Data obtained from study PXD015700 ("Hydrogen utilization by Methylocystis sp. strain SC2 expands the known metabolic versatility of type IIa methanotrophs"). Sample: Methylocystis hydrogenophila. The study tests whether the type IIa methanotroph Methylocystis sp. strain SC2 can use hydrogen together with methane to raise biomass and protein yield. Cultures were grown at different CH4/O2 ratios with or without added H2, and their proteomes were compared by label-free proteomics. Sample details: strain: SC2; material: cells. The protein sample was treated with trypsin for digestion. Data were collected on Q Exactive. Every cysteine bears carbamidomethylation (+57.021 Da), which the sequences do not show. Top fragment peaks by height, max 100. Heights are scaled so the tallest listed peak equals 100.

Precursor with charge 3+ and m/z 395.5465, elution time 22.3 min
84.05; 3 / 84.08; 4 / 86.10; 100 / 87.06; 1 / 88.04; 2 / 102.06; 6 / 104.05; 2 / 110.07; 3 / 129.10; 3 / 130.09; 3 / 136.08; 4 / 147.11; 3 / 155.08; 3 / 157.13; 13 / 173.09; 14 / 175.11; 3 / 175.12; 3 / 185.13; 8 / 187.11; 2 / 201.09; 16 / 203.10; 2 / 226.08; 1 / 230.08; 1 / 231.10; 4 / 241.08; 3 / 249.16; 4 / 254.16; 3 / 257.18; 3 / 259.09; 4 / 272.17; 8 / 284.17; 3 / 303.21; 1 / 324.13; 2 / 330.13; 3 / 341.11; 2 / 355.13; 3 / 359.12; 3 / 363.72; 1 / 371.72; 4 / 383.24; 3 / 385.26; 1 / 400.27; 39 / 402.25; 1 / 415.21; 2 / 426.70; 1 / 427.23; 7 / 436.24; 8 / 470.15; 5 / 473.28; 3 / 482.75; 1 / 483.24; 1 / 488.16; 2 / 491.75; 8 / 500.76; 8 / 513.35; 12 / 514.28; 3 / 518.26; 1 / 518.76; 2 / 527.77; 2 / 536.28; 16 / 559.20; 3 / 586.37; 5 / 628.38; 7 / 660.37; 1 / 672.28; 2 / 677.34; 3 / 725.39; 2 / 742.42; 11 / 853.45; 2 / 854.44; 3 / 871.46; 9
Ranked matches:
* IAEENDIPRK (0.99)
PTMs: none; Elemental formula: C50H85N15O18; Error: -1.7 ppm; Bonds covered: 9 of 9; Precursor neutral mass: 1183.618 Da
Peak assignments:
84.05  imm E-H2O
84.08  imm K-NH3
86.10  imm L/I
87.06  imm N
88.04  imm D
102.06  imm E
129.10  y1-H2O
130.09  y1-NH3
147.11  y1
157.13  a2
173.09  int(AE-CO)
185.13  b2
201.09  int(AE)
230.08  int(ND)
231.10  int(EE-CO)
241.08  int(EE-H2O)
254.16  int(PR)
257.18  y4^2
259.09  int(EE)
303.21  y2
330.13  int(AEE)
341.11  int(END-H2O)
359.12  int(END)
371.72  y6^2
383.24  y3-NH3
400.27  y3
427.23  y7-H2O^2
436.24  y7^2
488.16  int(EEND)
491.75  y8-H2O^2
500.76  y8^2
513.35  y4
527.77  y9-NH3^2
536.28  y9^2
628.38  y5
672.28  b6
725.39  y6-NH3
742.42  y6
853.45  y7-H2O
854.44  y7-NH3
871.46  y7